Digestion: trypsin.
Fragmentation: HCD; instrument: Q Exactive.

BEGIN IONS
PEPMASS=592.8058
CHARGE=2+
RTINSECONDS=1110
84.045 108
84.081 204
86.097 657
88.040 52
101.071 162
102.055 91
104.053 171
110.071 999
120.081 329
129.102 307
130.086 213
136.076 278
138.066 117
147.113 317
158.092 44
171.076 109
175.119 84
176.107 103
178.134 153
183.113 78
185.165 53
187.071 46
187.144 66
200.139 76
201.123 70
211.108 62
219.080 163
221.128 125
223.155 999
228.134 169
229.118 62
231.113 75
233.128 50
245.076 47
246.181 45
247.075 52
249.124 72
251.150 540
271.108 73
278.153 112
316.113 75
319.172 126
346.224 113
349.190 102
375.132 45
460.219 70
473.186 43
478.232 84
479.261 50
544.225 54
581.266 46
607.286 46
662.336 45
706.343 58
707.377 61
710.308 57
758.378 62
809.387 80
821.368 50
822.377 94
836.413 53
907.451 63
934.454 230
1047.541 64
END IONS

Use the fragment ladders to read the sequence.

With m/z 592.8058 and charge 2+, the precursor has a neutral mass of 1183.597 Da.

y series, C-terminal end first, starting from the mass of water plus a proton (19.018):
y1 147.113: +128.095 = K
y2 278.153: +131.040 = M
y3 349.190: +71.037 = A
y4 478.232: +129.042 = E
y6 706.343: +228.111 = possibly D + L/I, or E + V, or M + P (order not shown)
y7 821.368: +115.025 = D
y8 934.454: +113.086 = L/I
y9 1047.541: +113.087 = L/I
MH+ exceeds the last y ion by 137.06, corresponding to H

With a proton (1.007) as the starting point, the b ladder from the N-terminus reads:
b2 251.150: +250.143 = possibly H + L/I (order not shown)
b4 479.261: +228.111 = possibly D + L/I, or E + V, or M + P (order not shown)
b6 707.377: +228.116 = possibly D + L/I, or E + V (order not shown)
b7 836.413: +129.036 = E
b8 907.451: +71.038 = A
Last b ion to whole peptide (MH+, less water): 259.14 = possibly K + M (order not shown)

These singly charged ions give only part of the sequence: HLLD[228.116 Da]EAMK. Leu and Ile weigh the same, so both are written L.

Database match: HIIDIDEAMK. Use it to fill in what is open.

The gap of 228.116 is ID, calculated 228.111.
Its calculated mass is 1183.591 Da, and the precursor gives 1183.597.

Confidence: near certain
Fragment assignments:
223.155 a2
110.071 imm(H)
86.097 imm(L/I)
251.150 b2
147.113 y1
129.102 y1-H2O
934.454 y8
130.086 y1-NH3
84.081 imm(K-NH3)
104.053 imm(M)
346.224 b3-H2O
278.153 y2
84.045 imm(E-H2O)
349.190 y3
102.055 imm(E)
478.232 y4
316.113 internal DEA
460.219 y4-H2O
201.123 internal ID-CO
1047.541 y9
907.451 b8
229.118 internal ID
707.377 b6
706.343 y6
836.413 b7
88.040 imm(D)
821.368 y7
479.261 b4
245.076 internal DE
473.186 internal DIDE